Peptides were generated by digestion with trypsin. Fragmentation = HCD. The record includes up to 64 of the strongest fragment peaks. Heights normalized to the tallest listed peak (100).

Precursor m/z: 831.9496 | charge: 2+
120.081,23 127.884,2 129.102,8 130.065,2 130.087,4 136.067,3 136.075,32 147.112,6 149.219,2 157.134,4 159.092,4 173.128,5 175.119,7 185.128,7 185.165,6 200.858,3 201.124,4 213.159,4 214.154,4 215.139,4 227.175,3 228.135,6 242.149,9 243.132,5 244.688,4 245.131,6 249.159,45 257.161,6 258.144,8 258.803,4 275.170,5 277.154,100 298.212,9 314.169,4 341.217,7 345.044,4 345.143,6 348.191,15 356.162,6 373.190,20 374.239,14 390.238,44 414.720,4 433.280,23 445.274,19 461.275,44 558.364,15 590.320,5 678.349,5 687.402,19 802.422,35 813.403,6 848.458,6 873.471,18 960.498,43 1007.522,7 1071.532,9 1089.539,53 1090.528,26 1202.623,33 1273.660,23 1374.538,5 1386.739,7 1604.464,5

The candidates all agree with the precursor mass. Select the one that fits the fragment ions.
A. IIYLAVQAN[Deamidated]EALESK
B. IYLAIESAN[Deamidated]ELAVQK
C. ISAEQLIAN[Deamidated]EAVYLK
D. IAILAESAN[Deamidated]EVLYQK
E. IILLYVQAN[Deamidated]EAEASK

The answer is B, IYLAIESAN[Deamidated]ELAVQK.

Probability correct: 99%
Assignments: y1-H2O+ 129.102 | y1-NH3+ 130.087 | immonium Y 136.075 | y1+ 147.112 | internal-LA-CO 157.134 | internal-LA 185.128 | internal-IE-CO 215.139 | internal-VQ 228.135 | internal-IE 243.132 | a2+ 249.159 | y2-H2O+ 257.161 | y2-NH3+ 258.144 | y2+ 275.170 | b2+ 277.154 | internal-LAI 298.212 | internal-AIE 314.169 | internal-YLA 348.191 | y3+ 374.239 | b3+ 390.238 | a4+ 433.280 | y4+ 445.274 | b4+ 461.275 | y5+ 558.364 | y6+ 687.402 | y7+ 802.422 | y8+ 873.471 | y9+ 960.498 | y10-H2O+ 1071.532 | y10+ 1089.539 | y11+ 1202.623 | y12+ 1273.660 | y13+ 1386.739